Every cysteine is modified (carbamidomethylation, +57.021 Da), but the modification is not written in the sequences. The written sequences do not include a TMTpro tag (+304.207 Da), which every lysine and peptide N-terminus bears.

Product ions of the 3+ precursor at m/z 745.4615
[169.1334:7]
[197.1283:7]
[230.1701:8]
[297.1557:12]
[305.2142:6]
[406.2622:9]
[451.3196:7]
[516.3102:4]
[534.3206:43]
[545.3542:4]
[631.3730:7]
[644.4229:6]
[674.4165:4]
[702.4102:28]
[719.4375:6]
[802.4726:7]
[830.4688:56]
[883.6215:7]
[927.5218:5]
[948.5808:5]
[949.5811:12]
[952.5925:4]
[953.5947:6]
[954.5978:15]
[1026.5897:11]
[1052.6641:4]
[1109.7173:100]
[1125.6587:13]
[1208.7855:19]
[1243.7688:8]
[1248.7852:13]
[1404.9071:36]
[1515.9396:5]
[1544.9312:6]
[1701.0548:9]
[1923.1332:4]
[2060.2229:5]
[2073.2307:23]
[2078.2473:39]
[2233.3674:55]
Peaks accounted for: y1 +K (451.3196); y2 +K (883.6215); y4 +PE (1109.7173); y5 +V (1208.7855); y7 +PV (1404.9071); y10 +PAQ (1701.0548); b1 +T (406.2622); b2 +Q (534.3206); b3 +P (631.3730); b4 +A (702.4102); b5 +Q (830.4688); b6 +P (927.5218); b7 +V (1026.5897); b8 +V (1125.6587); y8-NH3 (1515.9396); b2-H2O (516.3102); a4 (674.4165); a5 (802.4726); int. PV-CO (169.1334); int. PV (197.1283); int. QPA (297.1557); int. PVVPEK (954.5978); intact tag (305.2142)
Top hit: TQPAQPVVPEKK
Confidence: 99%
Modified residues: only the fixed ones
Bond coverage: 10 of 11
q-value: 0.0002

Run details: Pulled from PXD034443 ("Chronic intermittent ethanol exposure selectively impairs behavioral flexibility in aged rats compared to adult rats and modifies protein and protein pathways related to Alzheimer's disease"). The sample originates from Rattus norvegicus. Sample conditions: material: hippocampus; time: young adult (8 weeks old at start); tmt mix: ethanol gavage and water gavage rats; fraction: 8. The proteins underwent trypsin digestion. The mass spectrometer was Q Exactive HF.